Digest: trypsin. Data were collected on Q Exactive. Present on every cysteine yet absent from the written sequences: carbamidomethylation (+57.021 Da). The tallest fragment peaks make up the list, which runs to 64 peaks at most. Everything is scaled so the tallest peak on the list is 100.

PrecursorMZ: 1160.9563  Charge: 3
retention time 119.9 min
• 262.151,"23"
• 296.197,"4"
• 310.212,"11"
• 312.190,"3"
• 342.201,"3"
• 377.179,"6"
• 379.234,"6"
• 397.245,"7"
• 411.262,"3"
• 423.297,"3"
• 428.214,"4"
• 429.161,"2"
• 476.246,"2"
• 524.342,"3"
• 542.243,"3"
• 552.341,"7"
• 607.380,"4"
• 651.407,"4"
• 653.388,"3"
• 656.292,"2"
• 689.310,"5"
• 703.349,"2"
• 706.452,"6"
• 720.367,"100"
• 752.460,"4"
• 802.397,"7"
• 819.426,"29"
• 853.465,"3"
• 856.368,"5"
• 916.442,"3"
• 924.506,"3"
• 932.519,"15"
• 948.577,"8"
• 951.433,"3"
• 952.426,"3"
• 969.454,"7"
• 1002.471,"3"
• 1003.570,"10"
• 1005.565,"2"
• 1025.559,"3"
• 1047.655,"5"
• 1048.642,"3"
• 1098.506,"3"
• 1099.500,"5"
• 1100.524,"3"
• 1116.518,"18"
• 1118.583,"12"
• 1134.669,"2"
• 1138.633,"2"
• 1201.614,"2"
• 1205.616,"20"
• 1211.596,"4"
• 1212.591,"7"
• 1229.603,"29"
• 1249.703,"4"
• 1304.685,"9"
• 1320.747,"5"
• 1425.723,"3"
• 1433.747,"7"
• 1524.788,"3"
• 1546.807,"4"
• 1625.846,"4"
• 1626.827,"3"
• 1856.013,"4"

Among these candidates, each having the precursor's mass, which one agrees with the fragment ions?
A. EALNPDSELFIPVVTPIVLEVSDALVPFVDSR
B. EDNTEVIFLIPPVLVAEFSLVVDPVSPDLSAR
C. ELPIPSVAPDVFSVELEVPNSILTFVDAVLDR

Result: A, EALNPDSELFIPVVTPIVLEVSDALVPFVDSR. b and y ions with a match: 18 for A, 0 for B and 0 for C.

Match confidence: confident, 99%
Assignments:
y2: 262.151
internal PVV: 296.197
internal IPV: 310.212
internal TPI: 312.190
internal VLE: 342.201
y3: 377.179
internal PVVT: 397.245
internal VTPI: 411.262
internal PIVL: 423.297
b4: 428.214
internal PDSE: 429.161
y4: 476.246
internal PDSEL: 542.243
internal PIVLE: 552.341
internal PVVTPI: 607.380
internal PIVLEV: 651.407
internal PDSELF: 689.310
y6: 720.367
b8: 856.368
y8: 932.519
b9-18: 951.433
b9-17: 952.426
b9: 969.454
b10-18: 1098.506
b10-17: 1099.500
b10: 1116.518
y10: 1118.583
a11: 1201.614
y11: 1205.616
b11-18: 1211.596
b11: 1229.603
y12: 1304.685
b13: 1425.723
b14: 1524.788
y14: 1546.807
b15: 1625.846
y17: 1856.013